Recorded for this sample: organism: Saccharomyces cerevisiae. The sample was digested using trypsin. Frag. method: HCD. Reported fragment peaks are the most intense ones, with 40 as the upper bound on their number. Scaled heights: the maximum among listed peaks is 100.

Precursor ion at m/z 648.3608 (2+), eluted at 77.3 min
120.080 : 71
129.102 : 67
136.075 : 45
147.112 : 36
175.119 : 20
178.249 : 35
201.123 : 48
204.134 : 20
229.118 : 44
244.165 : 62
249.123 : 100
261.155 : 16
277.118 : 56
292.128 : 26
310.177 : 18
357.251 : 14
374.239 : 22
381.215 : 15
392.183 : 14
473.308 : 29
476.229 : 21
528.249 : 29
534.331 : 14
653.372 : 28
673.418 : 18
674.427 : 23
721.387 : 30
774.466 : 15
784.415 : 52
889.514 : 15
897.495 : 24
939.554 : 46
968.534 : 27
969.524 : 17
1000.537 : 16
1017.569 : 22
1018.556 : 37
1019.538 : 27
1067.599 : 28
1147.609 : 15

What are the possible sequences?
EVVALMGAHALGK - secure

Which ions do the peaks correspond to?
  129.102 y1-H2O
  147.112 y1
  201.123 a2
  204.134 y2
  229.118 b2
  310.177 b3-H2O
  381.215 b4-H2O
  653.372 y7
  784.415 y8
  897.495 y9
  968.534 y10
  1067.599 y11

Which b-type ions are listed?
b2.